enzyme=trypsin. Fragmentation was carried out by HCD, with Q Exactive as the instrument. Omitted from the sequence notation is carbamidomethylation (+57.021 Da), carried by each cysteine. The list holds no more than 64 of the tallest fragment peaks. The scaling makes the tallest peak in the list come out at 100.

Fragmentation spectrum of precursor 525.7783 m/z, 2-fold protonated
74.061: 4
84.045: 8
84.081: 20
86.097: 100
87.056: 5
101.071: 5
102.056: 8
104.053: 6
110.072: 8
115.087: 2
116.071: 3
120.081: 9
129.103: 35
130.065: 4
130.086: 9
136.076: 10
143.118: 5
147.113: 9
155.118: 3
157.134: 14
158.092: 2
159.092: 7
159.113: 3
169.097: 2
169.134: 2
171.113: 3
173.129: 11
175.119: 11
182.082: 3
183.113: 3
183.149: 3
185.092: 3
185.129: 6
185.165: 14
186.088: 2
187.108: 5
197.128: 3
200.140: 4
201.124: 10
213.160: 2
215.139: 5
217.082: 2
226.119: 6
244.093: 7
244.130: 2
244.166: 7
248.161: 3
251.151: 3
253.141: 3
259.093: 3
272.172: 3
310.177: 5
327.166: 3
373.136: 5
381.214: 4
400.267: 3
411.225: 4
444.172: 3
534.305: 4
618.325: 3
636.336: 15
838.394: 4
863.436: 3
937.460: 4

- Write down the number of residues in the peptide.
  Residues: 9.

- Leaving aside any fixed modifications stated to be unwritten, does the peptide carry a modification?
  None.

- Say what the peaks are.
  147.113 = y1+ +K; 248.161 = y2+ +T; 838.394 = y7+; 937.460 = y8+ +V; 213.160 = b2+ +LV; 129.103 = y1-H2O+; 130.086 = y1-NH3+; 185.165 = a2+; 74.061 = imm T; 84.045 = imm E-H2O; 84.081 = imm K-NH3; 86.097 = imm L/I; 87.056 = imm N; 102.056 = imm E; 120.081 = imm F

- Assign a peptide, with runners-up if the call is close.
  - LVEFENATK	high

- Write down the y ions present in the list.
  y1, y2, y7 and y8.